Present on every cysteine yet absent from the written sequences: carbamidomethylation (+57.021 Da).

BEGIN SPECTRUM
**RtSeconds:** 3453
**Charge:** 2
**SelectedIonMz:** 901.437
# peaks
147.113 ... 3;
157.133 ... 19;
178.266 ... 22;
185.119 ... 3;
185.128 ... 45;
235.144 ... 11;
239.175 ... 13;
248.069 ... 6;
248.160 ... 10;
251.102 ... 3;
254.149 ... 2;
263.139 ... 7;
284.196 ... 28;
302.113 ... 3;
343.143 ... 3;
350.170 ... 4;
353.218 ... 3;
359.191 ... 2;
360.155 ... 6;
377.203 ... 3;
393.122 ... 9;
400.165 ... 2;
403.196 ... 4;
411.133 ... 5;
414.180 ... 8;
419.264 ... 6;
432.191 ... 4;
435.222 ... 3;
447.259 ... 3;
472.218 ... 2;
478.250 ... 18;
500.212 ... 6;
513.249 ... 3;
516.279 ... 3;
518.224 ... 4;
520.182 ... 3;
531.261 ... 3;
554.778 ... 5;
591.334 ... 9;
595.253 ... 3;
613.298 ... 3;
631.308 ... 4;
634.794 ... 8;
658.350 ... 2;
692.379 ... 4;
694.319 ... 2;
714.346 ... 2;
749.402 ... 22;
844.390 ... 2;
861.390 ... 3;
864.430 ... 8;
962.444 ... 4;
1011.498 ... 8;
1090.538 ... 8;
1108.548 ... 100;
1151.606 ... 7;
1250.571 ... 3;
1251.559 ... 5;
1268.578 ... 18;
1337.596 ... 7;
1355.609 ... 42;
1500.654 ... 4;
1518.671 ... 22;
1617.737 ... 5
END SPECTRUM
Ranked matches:
1. IAVYSCPFDGTITETK	confident
Modifications: only the fixed ones | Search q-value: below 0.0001 | Residues whose order the peaks leave open: I1-A2
What each peak is:
* 147.113 = y1
* 248.160 = y2
* 377.203 = y3
* 478.250 = y4
* 591.334 = y5
* 692.379 = y6
* 749.402 = y7
* 864.430 = y8
* 1011.498 = y9
* 1108.548 = y10
* 554.778 = y10(2+)
* 1268.578 = y11
* 634.794 = y11(2+)
* 1355.609 = y12
* 1518.671 = y13
* 1617.737 = y14
* 185.128 = b2
* 284.196 = b3
* 447.259 = b4
* 694.319 = b6
* 359.191 = y3-H2O
* 1090.538 = y10-H2O
* 1250.571 = y11-H2O
* 1251.559 = y11-NH3
* 1337.596 = y12-H2O
* 1500.654 = y13-H2O
* 516.279 = b5-H2O
* 157.133 = a2
* 419.264 = a4
* 235.144 = int. VY-CO
* 248.069 = int. SC
* 251.102 = int. YS
* 263.139 = int. VY
* 350.170 = int. VYS
* 360.155 = int. PFD
* 393.122 = int. YSC-H2O
* 411.133 = int. YSC
* 518.224 = int. PFDGT
* 520.182 = int. CPFD
* 631.308 = int. PFDGTI

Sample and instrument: The sample: organism: Papio (baboon). Digestion was done with trypsin. The instrument in this experiment was Orbitrap Fusion Lumos; ions were fragmented by HCD.